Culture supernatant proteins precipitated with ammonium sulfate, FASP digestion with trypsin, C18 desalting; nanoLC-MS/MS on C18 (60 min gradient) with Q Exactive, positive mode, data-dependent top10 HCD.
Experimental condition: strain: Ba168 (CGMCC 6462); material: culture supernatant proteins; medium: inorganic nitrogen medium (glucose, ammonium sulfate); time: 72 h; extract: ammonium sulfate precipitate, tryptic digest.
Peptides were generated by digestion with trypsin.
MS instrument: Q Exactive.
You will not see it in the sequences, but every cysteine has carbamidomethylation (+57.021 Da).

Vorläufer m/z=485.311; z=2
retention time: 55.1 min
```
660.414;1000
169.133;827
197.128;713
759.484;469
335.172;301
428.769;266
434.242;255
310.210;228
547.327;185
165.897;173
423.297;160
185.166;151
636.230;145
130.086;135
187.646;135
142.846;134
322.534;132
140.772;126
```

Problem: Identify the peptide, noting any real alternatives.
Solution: LPVLLVGMK
How sure: 0.99
Next best: none found

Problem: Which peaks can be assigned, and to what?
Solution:
130.086	y1-NH3+
169.133	int. PV-CO
197.128	int. PV
310.210	b3+
335.172	y3+
423.297	b4+
428.769	y8++
434.242	y4+
547.327	y5+
660.414	y6+
759.484	y7+

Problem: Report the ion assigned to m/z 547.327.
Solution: m/z 547.327 corresponds to y5+, i.e. the last 5 residues (LVGMK), charge 1+.

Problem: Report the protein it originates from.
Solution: Alpha-acetolactate synthase (alsS, M9TF00), residues 213 to 221; it is shared, with other genes numbering 1.

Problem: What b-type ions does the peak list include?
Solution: b3 and b4.